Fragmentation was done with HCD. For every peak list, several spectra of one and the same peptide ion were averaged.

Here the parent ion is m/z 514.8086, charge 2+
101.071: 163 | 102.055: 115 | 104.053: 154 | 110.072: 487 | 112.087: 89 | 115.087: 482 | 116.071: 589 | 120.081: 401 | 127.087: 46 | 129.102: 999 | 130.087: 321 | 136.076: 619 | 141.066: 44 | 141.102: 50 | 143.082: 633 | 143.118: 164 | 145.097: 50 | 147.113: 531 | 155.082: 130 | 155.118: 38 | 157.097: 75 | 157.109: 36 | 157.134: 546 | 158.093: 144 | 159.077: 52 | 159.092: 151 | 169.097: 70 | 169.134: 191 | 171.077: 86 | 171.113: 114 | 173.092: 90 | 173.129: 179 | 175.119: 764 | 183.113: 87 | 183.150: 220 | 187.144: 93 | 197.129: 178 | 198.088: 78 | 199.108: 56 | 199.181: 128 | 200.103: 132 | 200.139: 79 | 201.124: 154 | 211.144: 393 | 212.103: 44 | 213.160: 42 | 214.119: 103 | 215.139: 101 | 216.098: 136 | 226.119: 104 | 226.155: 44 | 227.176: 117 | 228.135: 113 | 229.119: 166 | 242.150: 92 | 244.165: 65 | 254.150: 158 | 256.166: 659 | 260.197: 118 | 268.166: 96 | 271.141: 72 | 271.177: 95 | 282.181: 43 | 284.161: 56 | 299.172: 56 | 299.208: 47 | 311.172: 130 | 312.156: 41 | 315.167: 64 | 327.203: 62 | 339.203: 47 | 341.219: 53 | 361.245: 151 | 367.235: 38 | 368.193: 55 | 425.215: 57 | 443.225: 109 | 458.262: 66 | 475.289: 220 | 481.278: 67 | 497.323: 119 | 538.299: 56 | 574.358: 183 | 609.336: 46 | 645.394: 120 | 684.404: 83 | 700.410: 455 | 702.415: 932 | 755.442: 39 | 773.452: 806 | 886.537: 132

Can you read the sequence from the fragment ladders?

A neutral mass of 1027.603 Da follows from the precursor at m/z 514.8086 with charge 2+.

Here is the y series, read from the C-terminus and starting from water plus a proton (19.018):
y1 147.113: +128.095 = K
y2 260.197: +113.084 = L/I
y3 361.245: +101.048 = T
y4 475.289: +114.044 = N
y5 574.358: +99.069 = V
y6 645.394: +71.036 = A
y7 702.415: +57.021 = G
y8 773.452: +71.037 = A
y9 886.537: +113.085 = L/I
From the last y ion to the intact peptide (MH+): 142.07 = possibly A + A

Reading from the N-terminal end, the b series starts at a proton (1.007):
b2 143.082: +142.075 = possibly A + A
b3 256.166: +113.084 = L/I
b4 327.203: +71.037 = A

These singly charged ions give only part of the sequence: <142.075>LAGAVNTLK. Read L as L or I.

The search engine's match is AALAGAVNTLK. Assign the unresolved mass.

142.075 Da is AA, whose residues add up to 142.074.
The peptide's calculated mass is 1027.603 Da.

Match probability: 99%
Peak assignments:
ion	m/z
y1-18	129.10
y7	702.42
y8	773.45
b3	256.17
b2	143.08
y1	147.11
a2	115.09
y1-17	130.09
y4	475.29
y5	574.36
y3	361.25
internal AGA	200.10
y9	886.54
y6	645.39
y2	260.20
internal GAV	228.14
internal LAG	242.15
y7-18	684.40
y4-17	458.26
internal VNT	315.17
b4	327.20
internal AGAV	299.17
a4	299.21
y8-18	755.44